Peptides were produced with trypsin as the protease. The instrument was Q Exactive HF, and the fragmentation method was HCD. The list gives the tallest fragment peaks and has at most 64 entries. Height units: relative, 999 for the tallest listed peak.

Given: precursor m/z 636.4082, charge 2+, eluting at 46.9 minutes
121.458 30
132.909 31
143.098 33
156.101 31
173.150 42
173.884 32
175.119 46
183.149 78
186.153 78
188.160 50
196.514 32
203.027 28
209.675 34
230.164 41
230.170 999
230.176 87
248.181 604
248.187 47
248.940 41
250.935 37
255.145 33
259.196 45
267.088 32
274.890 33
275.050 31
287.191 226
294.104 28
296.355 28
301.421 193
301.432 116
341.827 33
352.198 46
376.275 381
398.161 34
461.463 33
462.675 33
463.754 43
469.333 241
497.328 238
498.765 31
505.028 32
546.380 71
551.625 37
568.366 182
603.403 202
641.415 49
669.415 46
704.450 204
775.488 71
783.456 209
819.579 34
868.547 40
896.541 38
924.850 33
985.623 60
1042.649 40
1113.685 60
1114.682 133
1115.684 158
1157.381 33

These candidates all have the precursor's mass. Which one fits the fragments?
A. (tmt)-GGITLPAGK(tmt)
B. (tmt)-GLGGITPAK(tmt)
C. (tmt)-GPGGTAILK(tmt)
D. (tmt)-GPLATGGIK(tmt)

Candidate D.

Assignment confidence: 0.99
Peak identities: 230.170 -> cleaved tag; 259.196 -> a1; 287.191 -> b1; 376.275 -> y1; 469.333 -> a3; 497.328 -> b3; 546.380 -> y3; 568.366 -> b4; 603.403 -> y4; 641.415 -> a5; 669.415 -> b5; 704.450 -> y5; 775.488 -> y6; 783.456 -> b7; 868.547 -> a8; 896.541 -> b8; 985.623 -> y8